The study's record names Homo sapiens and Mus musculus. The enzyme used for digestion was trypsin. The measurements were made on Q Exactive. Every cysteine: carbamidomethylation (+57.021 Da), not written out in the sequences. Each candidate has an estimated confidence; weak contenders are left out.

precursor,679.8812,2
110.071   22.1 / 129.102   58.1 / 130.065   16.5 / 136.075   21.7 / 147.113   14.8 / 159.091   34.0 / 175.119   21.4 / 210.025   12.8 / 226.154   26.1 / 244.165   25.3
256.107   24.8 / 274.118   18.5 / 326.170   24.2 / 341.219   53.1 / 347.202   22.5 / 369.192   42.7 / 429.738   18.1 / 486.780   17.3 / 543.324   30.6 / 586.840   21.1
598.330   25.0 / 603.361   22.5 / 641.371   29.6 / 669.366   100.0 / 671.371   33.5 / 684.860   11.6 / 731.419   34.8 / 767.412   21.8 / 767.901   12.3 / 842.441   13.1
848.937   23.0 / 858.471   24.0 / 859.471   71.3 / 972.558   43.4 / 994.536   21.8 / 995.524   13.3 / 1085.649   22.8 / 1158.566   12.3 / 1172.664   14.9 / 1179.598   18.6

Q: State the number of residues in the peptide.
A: It contains 11 residues.

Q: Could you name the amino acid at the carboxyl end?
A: Residue: arginine (R).

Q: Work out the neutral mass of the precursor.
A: Evaluating 2 × (m/z − 1.00728) gives 1357.748 Da.

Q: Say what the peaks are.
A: [(859.471, "y_7"), (972.558, "y_8"), (369.192, "b_3-H2O"), (731.419, "y_6"), (159.091, "W immonium"), (671.371, "prec-NH3^2+"), (543.324, "y_9^2+"), (256.107, "b_2-H2O"), (1085.649, "y_9"), (347.202, "y_3"), (603.361, "y_5"), (994.536, "b_8-H2O"), (175.119, "y_1"), (586.840, "y_10^2+"), (274.118, "b_2"), (486.780, "y_8^2+"), (1172.664, "y_10"), (995.524, "b_8-NH3"), (842.441, "y_7-NH3")]

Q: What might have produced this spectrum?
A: WSLLQQQKTAR
ID confidence: 0.99

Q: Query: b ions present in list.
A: b2.

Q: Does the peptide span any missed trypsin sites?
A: 1 (after K8).